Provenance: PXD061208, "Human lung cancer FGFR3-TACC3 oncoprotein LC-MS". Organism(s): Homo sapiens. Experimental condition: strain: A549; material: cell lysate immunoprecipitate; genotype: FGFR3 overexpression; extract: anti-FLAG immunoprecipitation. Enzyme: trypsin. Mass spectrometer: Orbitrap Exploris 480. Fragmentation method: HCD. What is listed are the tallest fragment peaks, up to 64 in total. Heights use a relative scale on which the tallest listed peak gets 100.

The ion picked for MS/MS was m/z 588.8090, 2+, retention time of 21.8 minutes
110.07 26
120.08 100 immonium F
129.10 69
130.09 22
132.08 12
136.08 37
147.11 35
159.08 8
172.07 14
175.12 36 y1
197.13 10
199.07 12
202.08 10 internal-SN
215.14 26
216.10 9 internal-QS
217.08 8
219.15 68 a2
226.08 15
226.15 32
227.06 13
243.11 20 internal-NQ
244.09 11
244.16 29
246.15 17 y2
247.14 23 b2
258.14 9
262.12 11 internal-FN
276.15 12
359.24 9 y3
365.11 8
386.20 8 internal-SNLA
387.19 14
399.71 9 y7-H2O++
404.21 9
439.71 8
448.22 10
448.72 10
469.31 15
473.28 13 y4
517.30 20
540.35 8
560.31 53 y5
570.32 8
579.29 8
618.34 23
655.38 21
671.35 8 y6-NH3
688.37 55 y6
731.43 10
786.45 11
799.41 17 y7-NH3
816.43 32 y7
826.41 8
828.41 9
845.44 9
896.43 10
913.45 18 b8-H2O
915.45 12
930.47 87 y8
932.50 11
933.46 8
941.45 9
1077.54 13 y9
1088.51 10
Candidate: VFNQQSNLAR (99%)
Elemental formula: C50H81N17O16
Calculated monoisotopic mass: 1175.6047 Da
Precursor error: -1.1 ppm
Explained intensity: 48%
Cleavages seen: 9 of 9
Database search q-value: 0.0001